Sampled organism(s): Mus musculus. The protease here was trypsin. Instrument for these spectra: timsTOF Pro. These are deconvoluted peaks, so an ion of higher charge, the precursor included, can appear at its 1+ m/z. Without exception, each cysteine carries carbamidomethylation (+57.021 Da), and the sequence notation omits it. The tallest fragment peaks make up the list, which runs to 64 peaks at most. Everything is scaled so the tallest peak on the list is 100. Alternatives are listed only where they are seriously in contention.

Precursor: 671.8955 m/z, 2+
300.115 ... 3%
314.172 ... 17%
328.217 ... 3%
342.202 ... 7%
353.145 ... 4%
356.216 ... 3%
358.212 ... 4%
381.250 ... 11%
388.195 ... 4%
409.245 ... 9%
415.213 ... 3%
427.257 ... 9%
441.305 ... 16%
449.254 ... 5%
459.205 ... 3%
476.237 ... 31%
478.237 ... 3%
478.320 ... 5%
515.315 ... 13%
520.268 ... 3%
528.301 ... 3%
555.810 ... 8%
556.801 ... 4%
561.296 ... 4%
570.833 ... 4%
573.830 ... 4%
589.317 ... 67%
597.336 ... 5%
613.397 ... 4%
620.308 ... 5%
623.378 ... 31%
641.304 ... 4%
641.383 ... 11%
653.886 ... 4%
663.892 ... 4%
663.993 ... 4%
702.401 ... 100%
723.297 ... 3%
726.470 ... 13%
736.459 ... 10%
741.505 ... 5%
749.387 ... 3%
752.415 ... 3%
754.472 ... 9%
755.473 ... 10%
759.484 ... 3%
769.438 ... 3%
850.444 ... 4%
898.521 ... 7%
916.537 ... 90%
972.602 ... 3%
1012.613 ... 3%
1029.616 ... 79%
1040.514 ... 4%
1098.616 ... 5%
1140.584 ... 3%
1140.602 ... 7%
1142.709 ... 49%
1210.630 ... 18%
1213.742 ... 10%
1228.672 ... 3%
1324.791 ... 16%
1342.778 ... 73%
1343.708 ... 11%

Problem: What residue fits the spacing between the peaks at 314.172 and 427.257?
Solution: The spacing of 113.085 matches leucine or isoleucine (L/I), whose residue mass is 113.084.

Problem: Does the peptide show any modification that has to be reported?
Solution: Yes, the following: hydroxyisobutyrylation on K5.

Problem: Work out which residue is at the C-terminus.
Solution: Lysine, symbol K.

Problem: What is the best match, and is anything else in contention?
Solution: EALLK(hib)ILDDVK
Estimated confidence: 0.90

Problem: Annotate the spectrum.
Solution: 476.237 -> y4, 589.317 -> y5, 702.401 -> y6, 916.537 -> y7, 1029.616 -> y8, 515.315 -> y8²⁺, 1142.709 -> y9, 1213.742 -> y10, 314.172 -> b3, 427.257 -> b4, 641.383 -> b5, 754.472 -> b6, 459.205 -> y4-NH3, 898.521 -> y7-H2O, 409.245 -> b4-H2O, 623.378 -> b5-H2O, 736.459 -> b6-H2O, 613.397 -> a5, 1342.778 -> precursor, 342.202 -> int. ILD, 441.305 -> int. LLK(hib)

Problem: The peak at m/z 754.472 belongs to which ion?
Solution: m/z 754.472 is labelled b6, which refers to the first 6 residues (EALLKI), charge 1+.

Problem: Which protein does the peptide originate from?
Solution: Inter-alpha-trypsin inhibitor heavy chain H3 (Itih3, Q61704), residues 305 to 315.

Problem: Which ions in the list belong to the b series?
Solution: b3, b4, b5 and b6.